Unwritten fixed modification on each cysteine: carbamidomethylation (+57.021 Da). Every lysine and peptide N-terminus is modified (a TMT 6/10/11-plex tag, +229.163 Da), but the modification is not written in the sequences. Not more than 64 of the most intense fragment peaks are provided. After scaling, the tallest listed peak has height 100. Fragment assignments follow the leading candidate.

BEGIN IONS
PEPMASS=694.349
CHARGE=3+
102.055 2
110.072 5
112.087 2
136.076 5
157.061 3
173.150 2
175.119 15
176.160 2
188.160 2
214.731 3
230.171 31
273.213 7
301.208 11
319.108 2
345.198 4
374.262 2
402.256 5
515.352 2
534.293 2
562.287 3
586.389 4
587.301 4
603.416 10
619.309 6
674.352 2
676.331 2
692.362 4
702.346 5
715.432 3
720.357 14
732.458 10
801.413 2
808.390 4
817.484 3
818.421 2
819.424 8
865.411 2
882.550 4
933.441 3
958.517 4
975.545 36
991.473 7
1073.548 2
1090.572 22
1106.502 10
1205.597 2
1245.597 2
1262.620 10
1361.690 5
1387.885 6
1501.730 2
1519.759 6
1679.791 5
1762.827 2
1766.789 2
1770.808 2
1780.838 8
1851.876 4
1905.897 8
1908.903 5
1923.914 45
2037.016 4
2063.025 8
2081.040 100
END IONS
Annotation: {"175.119": "y1 +R", "603.416": "y3 +AK", "732.458": "y4 +E", "975.545": "y6 +NE", "1090.572": "y7 +D", "1205.597": "y8 +D", "1262.620": "y9 +G", "1361.690": "y10 +V", "1519.759": "y12 +GT", "1679.791": "y13 +C", "1780.838": "y14 +T", "301.208": "b1 +A", "402.256": "b2 +T", "562.287": "b3 +C", "619.309": "b4 +G", "720.357": "b5 +T", "819.424": "b6 +V", "991.473": "b8 +GD", "1106.502": "b9 +D", "515.352": "y2-NH3", "586.389": "y3-NH3", "715.432": "y4-NH3", "958.517": "y6-NH3", "1073.548": "y7-NH3", "1245.597": "y9-NH3", "1762.827": "y14-H2O", "702.346": "b5-H2O", "801.413": "b6-H2O", "273.213": "a1", "374.262": "a2", "534.293": "a3", "692.362": "a5", "2081.040": "prec", "319.108": "internal TCG", "102.055": "imm. E", "112.087": "imm. R-NH3", "230.171": "tag ion"}
Peptide: ATCGTVGDDNEEAKR (prob. 0.99)
PTMs: only the fixed ones
Matched intensity: 73%
Bonds covered: 12 of 14
Protein: Coilin (COIL, P38432)
Precursor neutral mass: 2080.025 Da
Stretches of unproven order: N10-E11, A13-K14

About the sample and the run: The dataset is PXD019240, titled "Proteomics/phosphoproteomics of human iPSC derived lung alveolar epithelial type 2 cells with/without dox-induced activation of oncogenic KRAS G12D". The analysed material came from Homo sapiens. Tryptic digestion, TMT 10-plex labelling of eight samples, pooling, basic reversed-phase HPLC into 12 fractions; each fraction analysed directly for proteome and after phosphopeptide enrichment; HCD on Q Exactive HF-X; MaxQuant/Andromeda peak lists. Sample details: strain: iPSC line with NKX2-1 GFP and SFTPC tdTomato reporters; material: iPSC-derived alveolar epithelial type 2 cells; genotype: doxycycline-inducible KRAS G12D in AAVS1; extract: whole proteome; tmt mix: doxycycline vs vehicle. The digest was prepared with trypsin. Instrument | Q Exactive HF-X. These are deconvoluted peaks, so an ion of higher charge, the precursor included, can appear at its 1+ m/z.